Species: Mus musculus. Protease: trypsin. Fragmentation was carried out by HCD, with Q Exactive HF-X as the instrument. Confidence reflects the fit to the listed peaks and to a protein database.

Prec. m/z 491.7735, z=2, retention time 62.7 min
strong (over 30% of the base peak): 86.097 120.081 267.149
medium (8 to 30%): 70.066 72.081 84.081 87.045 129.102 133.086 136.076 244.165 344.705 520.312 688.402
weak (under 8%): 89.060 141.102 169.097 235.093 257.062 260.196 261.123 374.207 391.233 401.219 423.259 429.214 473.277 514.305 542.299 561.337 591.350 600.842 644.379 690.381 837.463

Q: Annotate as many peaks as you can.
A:
ion	m/z
y2 +LK	260.196
y3 +Y	423.259
y4 +P	520.312
y5 +A	591.350
y6 +P	688.402
y6(2+)	344.705
y1-18	129.102
a2	267.149
int(PA-28)	141.102
int(PA)	169.097
int(PY)	261.123
int(PYL)	374.207
int(PAPY)	429.214
int(PAPYL)	542.299
imm P	70.066
imm K-17	84.081
imm L/I	86.097
imm F	120.081
imm Y	136.076

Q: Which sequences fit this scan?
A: FFPAPYLK, very strong

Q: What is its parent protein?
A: Rac GTPase-activating protein 1 (Racgap1, Q9WVM1), residues 621 to 628.

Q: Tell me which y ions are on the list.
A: y2, y3, y4, y5 and y6.

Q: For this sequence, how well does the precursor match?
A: The expected m/z is 491.7735, making the error +0.1 ppm.